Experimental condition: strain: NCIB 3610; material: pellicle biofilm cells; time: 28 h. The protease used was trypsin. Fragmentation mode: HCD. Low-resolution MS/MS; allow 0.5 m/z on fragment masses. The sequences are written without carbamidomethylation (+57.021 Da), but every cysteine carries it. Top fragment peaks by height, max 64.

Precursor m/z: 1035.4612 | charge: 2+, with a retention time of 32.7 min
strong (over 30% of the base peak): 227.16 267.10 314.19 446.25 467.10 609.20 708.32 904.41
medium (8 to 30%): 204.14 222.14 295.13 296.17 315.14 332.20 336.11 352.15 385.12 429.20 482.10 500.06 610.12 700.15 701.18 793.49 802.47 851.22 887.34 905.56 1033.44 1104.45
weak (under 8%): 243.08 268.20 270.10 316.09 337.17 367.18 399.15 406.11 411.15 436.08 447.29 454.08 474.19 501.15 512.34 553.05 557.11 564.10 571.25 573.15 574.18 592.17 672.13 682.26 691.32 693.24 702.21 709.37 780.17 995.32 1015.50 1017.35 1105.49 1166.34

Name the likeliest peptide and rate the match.
MYGDPESADAEPVVYNQGK (99%)

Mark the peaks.
y8 = 904.41; a2 = 267.10; y5 = 609.20; y4 = 446.25; y6 = 708.32; b4 = 467.10; y3-H2O = 314.19; y15++ = 802.47; b2 = 295.13; y10 = 1104.45; y8 13C = 905.56; y3 = 332.20; y9 = 1033.44; y4-NH3 = 429.20; b3 = 352.15; y5 13C = 610.12; y2 = 204.14; y8-NH3 = 887.34; y15-H2O++ = 793.49; b8 = 851.22; y5-NH3 = 592.17; b6 = 693.24; b11 = 1166.34; y10 13C = 1105.49; y6 13C = 709.37; b7 = 780.17; y9-H2O = 1015.50; y6-NH3 = 691.32; b5 = 564.10; y4 13C = 447.29

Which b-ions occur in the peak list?
b2, b3, b4, b5, b6, b7, b8 and b11.

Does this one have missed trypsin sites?
Missed sites: 0.